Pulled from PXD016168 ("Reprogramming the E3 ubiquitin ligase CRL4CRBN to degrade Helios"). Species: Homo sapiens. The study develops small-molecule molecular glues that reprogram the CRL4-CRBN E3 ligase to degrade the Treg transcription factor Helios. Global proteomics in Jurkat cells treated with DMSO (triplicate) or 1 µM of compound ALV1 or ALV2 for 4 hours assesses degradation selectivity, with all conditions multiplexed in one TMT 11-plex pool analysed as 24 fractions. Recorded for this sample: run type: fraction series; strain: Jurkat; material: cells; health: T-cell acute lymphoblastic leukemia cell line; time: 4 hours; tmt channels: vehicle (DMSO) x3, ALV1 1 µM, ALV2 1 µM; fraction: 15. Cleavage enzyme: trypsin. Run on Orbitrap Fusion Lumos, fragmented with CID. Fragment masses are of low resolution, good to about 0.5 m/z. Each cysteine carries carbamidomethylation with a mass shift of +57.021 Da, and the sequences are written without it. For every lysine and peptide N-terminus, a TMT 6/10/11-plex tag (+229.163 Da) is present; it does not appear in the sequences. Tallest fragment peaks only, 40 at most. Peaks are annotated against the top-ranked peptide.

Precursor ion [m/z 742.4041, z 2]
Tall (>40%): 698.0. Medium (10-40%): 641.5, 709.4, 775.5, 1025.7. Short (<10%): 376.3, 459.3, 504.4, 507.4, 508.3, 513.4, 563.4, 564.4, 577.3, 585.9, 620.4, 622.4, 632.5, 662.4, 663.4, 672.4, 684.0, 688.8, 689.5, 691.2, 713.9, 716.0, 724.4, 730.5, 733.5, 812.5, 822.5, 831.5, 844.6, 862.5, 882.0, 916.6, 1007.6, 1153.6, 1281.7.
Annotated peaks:
459.3: y(4)
563.4: b(3)
622.4: y(5)
662.4: b(4)
663.4: b(4) isotope
709.4: y(6)
733.5: parent-H2O²⁺
775.5: b(5)
822.5: y(7)
862.5: b(6)
1007.6: b(7)-H2O
1025.7: b(7)
1153.6: b(8)
1281.7: b(9)
Top candidate: FGEVISYQQLA
Probability: 99%
Elemental formula: C66[13C]4H107N14[15N]O20
Theoretical neutral mass: 1482.7921 Da
Bonds covered: 7 of 10
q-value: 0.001
Observed mass: 1482.794 Da
Specificity: one end was not made by the enzyme